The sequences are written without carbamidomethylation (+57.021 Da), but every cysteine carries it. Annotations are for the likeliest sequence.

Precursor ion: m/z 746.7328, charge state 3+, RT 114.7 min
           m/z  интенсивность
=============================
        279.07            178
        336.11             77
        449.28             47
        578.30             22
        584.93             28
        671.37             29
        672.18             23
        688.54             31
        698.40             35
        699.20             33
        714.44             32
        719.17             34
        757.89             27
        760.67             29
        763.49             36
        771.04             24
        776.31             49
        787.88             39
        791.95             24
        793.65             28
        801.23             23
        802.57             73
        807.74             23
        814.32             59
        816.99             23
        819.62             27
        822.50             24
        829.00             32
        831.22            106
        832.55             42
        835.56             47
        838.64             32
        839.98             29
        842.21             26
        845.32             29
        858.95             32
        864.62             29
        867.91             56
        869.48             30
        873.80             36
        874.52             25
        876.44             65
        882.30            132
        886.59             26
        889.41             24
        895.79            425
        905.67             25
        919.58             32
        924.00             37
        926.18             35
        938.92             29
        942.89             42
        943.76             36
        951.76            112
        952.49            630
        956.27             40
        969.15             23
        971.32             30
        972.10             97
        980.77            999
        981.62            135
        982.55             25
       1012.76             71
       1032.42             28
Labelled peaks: 980.77 is b18++, 952.49 is b17++, 895.79 is b16++, 279.07 is y2, 831.22 is b15++, 336.11 is y3, 449.28 is y4, 578.30 is y5
Potential peptides:
* DVLYLEKGLHIPNPAELGPY (confidence 0.90)
Chemical formula: C105H160N24O30
Monoisotopic mass: 2237.1732 Da
Precursor mass error: +1.5 ppm
Matched intensity: 53%
Protein: Zinc-type alcohol dehydrogenase-like protein C16A3.02c (SPBC16A3.02c, O42909)
Precursor neutral mass: 2237.177 Da

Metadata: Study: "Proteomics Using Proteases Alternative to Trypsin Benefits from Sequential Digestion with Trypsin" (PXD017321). Sample species: Schizosaccharomyces pombe OY26. Experimental condition: strain: oy26; material: whole cell lysate; extract: in-gel digest with AspN. Digestion was done with Asp-N. Recorded with CID fragmentation (instrument: LTQ Orbitrap Elite). Fragment masses are of low resolution, good to about 0.5 m/z.